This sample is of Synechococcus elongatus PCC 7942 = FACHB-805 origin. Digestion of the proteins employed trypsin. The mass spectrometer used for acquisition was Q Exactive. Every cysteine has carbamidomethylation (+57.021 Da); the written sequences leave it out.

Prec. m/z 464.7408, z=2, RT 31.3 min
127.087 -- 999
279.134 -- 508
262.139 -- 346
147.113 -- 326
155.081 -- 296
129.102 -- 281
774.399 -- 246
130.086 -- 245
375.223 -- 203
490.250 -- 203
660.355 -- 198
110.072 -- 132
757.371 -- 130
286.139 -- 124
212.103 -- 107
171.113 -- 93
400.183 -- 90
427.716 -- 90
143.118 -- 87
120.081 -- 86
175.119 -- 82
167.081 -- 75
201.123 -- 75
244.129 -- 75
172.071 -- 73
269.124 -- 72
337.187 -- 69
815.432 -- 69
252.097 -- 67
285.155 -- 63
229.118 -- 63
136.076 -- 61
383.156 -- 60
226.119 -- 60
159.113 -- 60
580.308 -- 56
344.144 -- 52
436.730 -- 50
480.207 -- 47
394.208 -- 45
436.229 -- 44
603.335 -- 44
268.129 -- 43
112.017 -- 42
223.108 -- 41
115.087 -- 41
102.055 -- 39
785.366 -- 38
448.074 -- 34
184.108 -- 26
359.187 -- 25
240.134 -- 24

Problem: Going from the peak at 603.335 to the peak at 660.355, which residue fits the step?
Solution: A gap of 57.020 fits glycine (G), residue mass 57.021.

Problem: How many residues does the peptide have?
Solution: 9 residues.

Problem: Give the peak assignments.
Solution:
mz,ion
147.11,y1 +K
262.14,y2 +D
375.22,y3 +L
490.25,y4 +D
603.34,y5 +L
660.36,y6 +G
774.40,y7 +N
436.23,y8++ +P
155.08,b2 +GP
269.12,b3 +N
129.10,y1-H2O
130.09,y1-NH3
244.13,y2-H2O
757.37,y7-NH3
427.72,y8-NH3++
252.10,b3-NH3
127.09,a2
143.12,internal-GL-CO
171.11,internal-GL
172.07,internal-NG
184.11,internal-PN-CO
201.12,internal-LD-CO
212.10,internal-PN
229.12,internal-LD
285.16,internal-NGL
286.14,internal-GLD
344.14,internal-DLD
400.18,internal-NGLD

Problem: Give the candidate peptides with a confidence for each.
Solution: {"GPNGLDLDK": 0.99}